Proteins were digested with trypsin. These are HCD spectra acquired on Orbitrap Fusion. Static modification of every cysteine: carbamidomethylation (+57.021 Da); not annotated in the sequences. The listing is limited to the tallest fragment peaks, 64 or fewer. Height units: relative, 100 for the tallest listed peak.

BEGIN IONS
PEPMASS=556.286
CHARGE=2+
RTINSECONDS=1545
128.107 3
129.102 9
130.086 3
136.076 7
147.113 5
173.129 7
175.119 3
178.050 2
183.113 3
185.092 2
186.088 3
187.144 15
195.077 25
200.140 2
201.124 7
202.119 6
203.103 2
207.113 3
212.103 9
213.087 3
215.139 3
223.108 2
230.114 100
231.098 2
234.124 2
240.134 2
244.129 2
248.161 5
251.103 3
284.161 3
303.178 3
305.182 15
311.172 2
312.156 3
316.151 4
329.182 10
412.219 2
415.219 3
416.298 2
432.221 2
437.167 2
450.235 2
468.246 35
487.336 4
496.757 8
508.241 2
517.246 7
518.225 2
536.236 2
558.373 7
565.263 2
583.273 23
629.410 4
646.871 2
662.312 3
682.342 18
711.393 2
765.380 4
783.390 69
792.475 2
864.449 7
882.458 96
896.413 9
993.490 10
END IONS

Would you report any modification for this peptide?
No.

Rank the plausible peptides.
TQVTVDYGTK (prob. 0.99)

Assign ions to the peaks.
ion	m/z
y1	147.113
y2	248.161
y3	305.182
y4	468.246
y5	583.273
y6	682.342
y7	783.390
y8	882.458
b2	230.114
b3	329.182
y1-18	129.102
y1-17	130.086
y4-18	450.235
y5-18	565.263
y7-18	765.380
y8-18	864.449
y9-17	993.490
y9-18(2+)	496.757
b2-18	212.103
b2-17	213.087
b3-18	311.172
b3-17	312.156
b4-18	412.219
a2	202.119
internal-VT-28	173.129
internal-VT-18	183.113
internal-VT	201.124
internal-TVD	316.151
internal-VTVD	415.219
internal-DYGT	437.167
immonium Y	136.076